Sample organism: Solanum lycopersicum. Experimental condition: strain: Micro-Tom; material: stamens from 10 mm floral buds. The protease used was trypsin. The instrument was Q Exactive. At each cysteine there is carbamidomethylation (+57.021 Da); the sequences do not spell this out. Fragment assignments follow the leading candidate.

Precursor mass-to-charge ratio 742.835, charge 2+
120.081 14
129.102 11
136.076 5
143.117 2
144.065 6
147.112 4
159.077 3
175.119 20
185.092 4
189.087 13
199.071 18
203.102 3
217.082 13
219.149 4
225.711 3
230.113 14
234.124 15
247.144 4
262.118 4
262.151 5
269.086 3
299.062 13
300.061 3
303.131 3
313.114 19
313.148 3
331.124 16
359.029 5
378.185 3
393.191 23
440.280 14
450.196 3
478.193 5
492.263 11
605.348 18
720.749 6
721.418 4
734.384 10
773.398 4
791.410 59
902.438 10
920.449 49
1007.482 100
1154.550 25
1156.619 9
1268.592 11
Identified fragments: 175.12 is y1 +R, 262.15 is y2 +S, 393.19 is y3 +M, 492.26 is y4 +V, 605.35 is y5 +L, 734.38 is y6 +E, 791.41 is y7 +G, 920.45 is y8 +E, 1007.48 is y9 +S, 1154.55 is y10 +F, 1268.59 is y11 +N, 217.08 is b2 +DT, 331.12 is b3 +N, 478.19 is b4 +F, 773.40 is y7-H2O, 902.44 is y8-H2O, 199.07 is b2-H2O, 313.11 is b3-H2O, 189.09 is a2, 303.13 is a3, 450.20 is a4, 234.12 is int. NF-CO, 262.12 is int. NF, 120.08 is Imm-F
ID: DTNFSEGELVMSR 0.65; else DTNFSEGEIVMSR 0.35
Neutral mass: 1483.655 Da